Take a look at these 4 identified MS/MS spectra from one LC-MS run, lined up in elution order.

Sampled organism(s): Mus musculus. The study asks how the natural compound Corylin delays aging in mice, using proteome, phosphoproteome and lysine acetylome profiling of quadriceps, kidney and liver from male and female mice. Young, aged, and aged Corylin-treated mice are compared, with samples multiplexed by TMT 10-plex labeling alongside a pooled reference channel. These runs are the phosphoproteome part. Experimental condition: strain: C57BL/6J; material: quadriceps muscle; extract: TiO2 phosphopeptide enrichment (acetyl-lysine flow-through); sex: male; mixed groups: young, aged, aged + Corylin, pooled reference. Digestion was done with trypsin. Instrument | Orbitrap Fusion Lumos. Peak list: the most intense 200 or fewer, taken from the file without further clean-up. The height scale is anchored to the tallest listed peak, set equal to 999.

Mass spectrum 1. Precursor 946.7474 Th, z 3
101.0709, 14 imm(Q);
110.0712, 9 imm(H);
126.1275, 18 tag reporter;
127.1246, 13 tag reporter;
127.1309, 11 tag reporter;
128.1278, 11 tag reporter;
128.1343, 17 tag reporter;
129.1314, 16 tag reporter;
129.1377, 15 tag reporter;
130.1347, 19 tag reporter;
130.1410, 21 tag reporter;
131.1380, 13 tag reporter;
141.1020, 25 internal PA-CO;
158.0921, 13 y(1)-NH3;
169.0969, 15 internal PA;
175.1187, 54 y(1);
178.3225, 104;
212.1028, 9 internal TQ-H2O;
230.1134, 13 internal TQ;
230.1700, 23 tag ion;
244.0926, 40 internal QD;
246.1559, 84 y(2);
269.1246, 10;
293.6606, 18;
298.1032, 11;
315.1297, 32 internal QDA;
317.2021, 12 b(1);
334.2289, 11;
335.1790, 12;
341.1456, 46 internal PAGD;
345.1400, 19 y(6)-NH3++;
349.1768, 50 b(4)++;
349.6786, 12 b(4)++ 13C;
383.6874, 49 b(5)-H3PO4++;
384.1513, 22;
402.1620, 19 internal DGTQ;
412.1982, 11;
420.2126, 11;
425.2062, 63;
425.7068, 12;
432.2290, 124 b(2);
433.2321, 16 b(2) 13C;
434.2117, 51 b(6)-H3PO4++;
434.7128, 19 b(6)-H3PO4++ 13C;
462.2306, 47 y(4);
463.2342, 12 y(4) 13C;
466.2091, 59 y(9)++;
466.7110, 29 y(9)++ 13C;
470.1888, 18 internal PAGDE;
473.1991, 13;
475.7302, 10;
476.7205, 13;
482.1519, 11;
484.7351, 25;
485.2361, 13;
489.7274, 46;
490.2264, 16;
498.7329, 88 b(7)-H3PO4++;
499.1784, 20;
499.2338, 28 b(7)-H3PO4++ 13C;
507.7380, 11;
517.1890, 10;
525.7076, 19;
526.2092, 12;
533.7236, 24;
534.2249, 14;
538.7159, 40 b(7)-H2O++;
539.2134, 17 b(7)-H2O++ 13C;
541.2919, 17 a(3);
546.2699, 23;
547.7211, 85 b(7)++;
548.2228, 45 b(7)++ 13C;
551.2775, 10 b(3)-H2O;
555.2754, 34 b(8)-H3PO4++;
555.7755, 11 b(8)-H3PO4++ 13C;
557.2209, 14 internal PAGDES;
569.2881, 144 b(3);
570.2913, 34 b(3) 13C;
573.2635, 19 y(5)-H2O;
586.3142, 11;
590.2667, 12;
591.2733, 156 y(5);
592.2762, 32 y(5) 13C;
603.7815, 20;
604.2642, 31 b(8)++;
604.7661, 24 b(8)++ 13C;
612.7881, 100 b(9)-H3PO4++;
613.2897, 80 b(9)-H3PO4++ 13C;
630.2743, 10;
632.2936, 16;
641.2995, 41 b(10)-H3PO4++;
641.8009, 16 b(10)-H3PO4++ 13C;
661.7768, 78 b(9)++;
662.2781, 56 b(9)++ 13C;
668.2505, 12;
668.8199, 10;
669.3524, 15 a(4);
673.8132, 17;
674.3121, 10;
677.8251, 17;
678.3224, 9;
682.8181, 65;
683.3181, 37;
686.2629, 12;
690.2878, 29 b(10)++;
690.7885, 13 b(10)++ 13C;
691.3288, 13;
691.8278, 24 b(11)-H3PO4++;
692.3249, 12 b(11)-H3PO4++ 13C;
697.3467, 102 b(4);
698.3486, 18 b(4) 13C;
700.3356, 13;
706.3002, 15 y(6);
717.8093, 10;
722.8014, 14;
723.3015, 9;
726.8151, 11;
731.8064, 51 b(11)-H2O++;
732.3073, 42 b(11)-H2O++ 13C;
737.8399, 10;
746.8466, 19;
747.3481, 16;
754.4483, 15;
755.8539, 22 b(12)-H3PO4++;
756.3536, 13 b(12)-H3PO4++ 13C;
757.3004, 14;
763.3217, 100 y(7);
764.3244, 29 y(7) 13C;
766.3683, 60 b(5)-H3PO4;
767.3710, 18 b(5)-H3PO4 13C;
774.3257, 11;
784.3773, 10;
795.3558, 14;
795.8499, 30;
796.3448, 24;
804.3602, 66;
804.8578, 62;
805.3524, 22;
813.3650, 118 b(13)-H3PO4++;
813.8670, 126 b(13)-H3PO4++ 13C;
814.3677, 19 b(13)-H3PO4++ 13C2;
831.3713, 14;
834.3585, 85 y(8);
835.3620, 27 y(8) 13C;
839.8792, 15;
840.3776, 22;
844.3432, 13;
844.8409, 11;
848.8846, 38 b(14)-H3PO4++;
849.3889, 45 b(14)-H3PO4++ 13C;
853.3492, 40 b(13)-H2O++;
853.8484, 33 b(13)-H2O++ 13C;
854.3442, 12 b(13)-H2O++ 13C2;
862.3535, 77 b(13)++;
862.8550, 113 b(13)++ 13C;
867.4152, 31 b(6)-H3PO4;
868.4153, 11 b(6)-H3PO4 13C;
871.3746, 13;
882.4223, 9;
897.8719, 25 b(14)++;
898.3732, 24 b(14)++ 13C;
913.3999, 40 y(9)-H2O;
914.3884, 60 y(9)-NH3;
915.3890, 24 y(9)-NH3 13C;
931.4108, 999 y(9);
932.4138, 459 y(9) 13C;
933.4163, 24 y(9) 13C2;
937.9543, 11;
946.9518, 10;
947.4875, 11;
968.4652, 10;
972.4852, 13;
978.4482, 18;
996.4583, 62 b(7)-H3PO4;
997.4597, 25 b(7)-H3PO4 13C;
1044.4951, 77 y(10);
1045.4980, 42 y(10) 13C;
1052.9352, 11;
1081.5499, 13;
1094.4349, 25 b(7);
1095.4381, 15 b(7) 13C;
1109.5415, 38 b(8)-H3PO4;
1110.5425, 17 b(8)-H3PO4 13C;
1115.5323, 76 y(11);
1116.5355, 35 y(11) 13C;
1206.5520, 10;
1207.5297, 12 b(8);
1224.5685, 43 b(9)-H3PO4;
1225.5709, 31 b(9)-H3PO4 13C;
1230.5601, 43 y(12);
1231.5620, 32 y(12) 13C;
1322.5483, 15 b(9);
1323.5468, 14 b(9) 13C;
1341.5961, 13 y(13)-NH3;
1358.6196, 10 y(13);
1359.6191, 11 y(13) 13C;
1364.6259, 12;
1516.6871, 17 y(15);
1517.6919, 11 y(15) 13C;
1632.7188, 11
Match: (+229.16)-SDHQS(+79.97)TELDGTQDAIPAGDESEAR
Reliability: 98%
Other contenders: n/a
Monoisotopic mass: 2837.2192 Da | Error: +0.4 ppm | Intensity explained: 80%

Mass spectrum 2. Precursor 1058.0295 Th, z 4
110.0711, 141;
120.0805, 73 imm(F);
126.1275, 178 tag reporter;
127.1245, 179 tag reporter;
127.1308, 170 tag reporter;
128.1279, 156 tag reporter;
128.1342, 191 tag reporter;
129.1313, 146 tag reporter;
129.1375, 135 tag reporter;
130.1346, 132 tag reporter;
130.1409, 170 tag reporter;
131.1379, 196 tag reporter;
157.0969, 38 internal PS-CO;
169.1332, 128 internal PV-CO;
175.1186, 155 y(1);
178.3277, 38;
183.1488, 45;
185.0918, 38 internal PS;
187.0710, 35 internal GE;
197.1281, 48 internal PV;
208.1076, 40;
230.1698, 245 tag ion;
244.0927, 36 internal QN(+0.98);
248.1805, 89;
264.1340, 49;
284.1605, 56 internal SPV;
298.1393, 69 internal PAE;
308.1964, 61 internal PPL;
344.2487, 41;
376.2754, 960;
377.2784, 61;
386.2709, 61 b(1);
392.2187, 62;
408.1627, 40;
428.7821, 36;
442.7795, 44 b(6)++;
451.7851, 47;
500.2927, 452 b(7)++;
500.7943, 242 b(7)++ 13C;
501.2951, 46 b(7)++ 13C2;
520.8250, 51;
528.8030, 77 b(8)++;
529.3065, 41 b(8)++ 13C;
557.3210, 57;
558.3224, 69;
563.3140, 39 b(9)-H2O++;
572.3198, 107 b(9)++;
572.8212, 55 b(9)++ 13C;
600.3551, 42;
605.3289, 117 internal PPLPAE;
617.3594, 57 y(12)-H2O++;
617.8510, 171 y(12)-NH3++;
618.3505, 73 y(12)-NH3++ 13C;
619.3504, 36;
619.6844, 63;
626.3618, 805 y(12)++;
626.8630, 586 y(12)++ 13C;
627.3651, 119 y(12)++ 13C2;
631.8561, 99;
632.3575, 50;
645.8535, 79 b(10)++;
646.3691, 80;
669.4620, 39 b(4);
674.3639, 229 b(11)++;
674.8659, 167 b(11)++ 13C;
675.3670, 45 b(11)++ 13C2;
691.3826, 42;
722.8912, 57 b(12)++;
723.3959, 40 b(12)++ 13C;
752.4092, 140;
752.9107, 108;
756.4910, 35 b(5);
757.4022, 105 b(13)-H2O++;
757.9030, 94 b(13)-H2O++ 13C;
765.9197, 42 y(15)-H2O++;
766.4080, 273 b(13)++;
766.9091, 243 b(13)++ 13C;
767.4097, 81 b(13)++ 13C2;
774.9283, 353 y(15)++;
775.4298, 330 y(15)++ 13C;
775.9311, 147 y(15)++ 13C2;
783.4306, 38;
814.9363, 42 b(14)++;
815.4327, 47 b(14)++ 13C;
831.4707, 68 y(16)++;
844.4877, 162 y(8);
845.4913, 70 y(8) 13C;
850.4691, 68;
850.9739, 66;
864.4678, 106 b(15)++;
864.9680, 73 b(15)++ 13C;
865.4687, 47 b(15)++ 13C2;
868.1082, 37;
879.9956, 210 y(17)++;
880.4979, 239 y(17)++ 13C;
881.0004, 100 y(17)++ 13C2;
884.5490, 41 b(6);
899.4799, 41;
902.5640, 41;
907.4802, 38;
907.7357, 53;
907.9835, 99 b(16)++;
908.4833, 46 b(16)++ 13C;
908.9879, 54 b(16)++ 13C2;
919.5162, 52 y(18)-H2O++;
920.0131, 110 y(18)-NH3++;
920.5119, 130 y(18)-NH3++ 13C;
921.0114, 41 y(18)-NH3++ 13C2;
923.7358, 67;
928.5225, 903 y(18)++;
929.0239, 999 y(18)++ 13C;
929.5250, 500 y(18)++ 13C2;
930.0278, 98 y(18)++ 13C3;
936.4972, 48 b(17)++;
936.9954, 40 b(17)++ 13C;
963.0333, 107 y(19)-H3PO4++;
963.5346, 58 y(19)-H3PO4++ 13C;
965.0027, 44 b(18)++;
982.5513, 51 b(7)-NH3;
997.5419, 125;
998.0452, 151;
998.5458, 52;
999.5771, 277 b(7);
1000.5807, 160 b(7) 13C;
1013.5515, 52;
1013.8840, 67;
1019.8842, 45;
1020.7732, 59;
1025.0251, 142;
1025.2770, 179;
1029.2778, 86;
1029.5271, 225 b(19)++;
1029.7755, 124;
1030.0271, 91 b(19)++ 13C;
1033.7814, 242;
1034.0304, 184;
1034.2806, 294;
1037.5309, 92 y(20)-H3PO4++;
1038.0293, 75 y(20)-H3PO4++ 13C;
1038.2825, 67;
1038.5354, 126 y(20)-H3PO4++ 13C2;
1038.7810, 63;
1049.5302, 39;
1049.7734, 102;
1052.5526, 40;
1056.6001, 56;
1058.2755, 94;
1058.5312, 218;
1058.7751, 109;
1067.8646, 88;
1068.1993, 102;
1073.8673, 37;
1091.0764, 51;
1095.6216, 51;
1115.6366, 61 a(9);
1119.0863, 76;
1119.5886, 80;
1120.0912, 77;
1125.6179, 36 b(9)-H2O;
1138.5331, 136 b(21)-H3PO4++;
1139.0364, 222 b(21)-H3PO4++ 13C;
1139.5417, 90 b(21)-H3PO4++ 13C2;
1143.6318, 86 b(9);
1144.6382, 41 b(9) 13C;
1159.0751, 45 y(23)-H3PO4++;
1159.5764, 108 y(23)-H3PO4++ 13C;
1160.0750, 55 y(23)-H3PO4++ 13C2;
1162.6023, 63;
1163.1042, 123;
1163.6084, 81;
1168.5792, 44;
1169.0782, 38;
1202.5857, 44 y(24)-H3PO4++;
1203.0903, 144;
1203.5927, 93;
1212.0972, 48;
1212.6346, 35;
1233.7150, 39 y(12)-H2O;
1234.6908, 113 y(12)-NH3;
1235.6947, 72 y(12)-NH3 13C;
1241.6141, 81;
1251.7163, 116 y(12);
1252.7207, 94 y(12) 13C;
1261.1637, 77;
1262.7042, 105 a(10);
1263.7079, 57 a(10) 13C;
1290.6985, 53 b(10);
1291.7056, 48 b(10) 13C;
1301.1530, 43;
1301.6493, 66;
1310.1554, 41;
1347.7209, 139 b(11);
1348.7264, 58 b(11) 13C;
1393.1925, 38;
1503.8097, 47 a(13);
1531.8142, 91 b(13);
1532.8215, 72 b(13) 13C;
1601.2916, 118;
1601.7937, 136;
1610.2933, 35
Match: (+229.16)-RGLLSQN(+0.98)GSFGPSPVSGGEC(+45.99)S(+79.97)PPLPAEPPGRPLSATLSR
Reliability: 90%
Other contenders: n/a
Monoisotopic mass: 4228.0649 Da | Error: +5.7 ppm | Intensity explained: 68%

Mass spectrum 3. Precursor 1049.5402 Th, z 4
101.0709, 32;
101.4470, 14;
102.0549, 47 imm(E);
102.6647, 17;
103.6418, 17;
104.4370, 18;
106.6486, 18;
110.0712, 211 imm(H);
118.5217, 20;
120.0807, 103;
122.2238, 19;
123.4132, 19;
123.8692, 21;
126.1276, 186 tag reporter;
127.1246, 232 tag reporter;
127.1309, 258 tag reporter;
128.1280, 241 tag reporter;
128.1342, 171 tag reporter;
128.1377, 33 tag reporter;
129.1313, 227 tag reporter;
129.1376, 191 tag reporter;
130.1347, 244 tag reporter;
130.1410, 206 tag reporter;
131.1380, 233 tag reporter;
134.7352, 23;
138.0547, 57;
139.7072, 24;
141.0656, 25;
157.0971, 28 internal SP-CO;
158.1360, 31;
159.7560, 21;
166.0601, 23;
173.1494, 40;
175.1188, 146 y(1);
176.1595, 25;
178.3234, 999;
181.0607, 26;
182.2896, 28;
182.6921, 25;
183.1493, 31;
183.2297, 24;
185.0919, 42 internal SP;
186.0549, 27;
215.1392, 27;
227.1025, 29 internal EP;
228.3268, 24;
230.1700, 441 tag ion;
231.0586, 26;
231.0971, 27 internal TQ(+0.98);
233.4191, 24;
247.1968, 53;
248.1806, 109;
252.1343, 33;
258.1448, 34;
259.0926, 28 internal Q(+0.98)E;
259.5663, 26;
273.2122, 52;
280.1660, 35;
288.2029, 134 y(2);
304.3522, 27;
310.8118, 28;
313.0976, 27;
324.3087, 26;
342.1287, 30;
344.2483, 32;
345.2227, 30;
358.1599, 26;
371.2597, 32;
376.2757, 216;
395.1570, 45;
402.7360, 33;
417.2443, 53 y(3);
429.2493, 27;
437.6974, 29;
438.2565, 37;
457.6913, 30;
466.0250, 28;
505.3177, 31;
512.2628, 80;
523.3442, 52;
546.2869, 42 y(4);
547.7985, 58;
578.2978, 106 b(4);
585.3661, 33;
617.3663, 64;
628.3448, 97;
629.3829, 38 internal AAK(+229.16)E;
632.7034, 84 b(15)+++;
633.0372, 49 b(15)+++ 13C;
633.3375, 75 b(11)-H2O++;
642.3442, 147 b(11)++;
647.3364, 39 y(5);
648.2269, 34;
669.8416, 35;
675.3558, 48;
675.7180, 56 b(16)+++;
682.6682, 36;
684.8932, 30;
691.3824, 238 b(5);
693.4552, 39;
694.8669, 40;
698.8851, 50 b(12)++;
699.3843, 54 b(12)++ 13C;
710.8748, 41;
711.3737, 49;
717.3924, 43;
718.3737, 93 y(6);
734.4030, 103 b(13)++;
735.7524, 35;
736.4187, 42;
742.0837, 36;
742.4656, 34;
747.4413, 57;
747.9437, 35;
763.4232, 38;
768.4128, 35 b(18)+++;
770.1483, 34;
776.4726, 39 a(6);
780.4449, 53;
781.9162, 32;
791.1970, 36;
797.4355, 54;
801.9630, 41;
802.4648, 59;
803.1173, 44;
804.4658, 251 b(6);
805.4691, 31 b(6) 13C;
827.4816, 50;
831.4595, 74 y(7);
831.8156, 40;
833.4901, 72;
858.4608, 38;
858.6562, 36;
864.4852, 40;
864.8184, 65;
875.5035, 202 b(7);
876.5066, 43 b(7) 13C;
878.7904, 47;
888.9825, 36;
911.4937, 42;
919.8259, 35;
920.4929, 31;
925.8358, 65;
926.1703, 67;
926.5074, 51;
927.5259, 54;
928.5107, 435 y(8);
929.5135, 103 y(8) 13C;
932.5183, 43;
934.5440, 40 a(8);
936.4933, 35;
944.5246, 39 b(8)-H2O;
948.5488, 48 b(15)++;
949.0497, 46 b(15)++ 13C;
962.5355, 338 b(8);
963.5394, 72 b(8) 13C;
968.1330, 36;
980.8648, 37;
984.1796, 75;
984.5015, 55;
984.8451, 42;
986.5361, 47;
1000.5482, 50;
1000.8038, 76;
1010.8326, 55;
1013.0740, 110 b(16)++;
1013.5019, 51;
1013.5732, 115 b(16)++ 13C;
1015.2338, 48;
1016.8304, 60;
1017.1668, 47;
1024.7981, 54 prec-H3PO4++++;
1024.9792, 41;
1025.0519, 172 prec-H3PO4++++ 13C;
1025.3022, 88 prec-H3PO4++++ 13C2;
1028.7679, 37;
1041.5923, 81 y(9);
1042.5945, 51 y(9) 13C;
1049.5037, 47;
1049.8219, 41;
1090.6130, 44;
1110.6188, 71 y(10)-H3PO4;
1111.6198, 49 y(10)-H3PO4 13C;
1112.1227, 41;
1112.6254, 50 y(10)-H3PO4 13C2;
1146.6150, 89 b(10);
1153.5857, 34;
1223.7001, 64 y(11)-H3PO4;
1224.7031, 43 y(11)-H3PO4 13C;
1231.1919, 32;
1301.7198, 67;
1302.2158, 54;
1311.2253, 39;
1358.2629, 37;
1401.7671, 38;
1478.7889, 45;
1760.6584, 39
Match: (+229.16)-SSSSLLASPSHIAAK(+229.16)EPT(+79.97)PSIASDIS(+79.97)LPIATQ(+0.98)ELR selected as M+1
Reliability: 90%
Other contenders: n/a
Monoisotopic mass: 4193.1315 Da | Intensity explained: 53%

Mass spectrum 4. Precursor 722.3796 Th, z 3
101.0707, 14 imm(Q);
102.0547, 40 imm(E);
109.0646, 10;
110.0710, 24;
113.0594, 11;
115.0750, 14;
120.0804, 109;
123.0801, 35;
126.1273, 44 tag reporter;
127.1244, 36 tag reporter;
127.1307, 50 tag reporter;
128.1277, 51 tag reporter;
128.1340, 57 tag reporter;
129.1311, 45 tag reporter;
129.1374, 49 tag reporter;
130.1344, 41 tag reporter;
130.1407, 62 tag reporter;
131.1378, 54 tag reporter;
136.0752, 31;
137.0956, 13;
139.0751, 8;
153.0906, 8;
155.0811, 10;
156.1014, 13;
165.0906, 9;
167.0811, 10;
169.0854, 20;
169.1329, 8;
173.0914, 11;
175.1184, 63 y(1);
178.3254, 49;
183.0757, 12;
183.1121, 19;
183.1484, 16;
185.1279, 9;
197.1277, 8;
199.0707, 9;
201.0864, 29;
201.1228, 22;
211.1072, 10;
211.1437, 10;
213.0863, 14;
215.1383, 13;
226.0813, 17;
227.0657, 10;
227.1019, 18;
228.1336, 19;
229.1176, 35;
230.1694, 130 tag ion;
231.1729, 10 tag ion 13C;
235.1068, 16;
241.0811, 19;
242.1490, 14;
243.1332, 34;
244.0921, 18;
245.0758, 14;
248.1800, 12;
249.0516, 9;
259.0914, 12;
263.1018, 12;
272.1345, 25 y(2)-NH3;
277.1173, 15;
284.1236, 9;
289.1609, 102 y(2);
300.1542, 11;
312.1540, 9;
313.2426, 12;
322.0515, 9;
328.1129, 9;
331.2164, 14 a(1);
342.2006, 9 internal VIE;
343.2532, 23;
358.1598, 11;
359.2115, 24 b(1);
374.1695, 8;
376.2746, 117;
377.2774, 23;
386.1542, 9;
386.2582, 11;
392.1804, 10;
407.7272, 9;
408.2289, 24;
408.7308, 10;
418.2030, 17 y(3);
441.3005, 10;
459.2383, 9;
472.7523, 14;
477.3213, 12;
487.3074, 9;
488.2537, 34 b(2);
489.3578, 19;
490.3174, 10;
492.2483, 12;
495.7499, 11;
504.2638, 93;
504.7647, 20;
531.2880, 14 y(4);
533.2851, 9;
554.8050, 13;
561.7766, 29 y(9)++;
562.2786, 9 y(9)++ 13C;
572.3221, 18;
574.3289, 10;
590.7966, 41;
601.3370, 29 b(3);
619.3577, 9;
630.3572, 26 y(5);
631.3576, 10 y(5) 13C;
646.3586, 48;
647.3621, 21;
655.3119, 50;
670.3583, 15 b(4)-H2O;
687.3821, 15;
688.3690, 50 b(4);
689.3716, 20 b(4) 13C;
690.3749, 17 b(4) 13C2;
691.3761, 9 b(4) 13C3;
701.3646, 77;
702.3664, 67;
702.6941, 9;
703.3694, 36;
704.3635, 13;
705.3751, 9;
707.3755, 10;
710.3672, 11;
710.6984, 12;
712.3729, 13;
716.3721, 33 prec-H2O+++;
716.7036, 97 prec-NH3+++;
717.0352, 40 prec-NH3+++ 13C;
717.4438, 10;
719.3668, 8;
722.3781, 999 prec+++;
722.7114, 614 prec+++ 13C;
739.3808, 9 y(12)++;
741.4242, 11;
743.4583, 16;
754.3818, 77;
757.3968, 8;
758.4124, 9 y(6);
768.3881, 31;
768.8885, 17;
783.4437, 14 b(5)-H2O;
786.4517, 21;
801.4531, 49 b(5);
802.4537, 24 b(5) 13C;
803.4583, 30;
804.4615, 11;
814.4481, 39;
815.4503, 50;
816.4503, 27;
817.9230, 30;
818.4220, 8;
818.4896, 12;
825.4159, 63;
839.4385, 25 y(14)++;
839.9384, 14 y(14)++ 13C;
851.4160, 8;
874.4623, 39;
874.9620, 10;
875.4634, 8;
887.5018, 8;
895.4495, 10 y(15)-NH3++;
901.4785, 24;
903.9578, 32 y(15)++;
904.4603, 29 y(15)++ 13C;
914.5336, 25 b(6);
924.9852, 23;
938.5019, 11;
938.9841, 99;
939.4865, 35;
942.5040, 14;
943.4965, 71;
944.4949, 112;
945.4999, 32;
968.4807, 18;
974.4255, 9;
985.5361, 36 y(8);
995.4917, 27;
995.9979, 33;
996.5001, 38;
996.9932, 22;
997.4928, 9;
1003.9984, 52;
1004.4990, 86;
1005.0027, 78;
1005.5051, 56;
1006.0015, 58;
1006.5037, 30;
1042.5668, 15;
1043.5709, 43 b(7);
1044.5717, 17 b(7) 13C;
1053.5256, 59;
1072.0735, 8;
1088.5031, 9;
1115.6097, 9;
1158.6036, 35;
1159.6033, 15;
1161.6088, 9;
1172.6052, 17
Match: (+229.16)-EEISLLEDLNQVIENR + a sodium ion in place of a proton (+21.982 Da) (site open)
Reliability: 90%
Other contenders: n/a